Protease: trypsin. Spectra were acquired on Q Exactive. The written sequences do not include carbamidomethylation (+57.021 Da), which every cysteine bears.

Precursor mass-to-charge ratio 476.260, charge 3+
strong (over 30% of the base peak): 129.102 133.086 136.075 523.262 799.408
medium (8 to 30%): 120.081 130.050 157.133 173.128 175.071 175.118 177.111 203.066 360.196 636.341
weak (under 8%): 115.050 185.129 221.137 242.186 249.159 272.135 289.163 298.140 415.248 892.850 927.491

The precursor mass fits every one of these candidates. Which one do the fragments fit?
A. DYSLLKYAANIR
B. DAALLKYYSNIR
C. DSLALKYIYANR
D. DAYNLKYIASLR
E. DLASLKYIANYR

Answer: C

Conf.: 99%
Annotated peaks: 523.262 -> y4, 799.408 -> y6, 136.075 -> imm Y, 175.071 -> a2, 636.341 -> y5, 360.196 -> y3, 175.118 -> y1, 203.066 -> b2, 157.133 -> internal-LA-28, 272.135 -> y2-17, 298.140 -> b3-18, 242.186 -> internal-LK, 185.129 -> internal-LA, 927.491 -> y7, 289.163 -> y2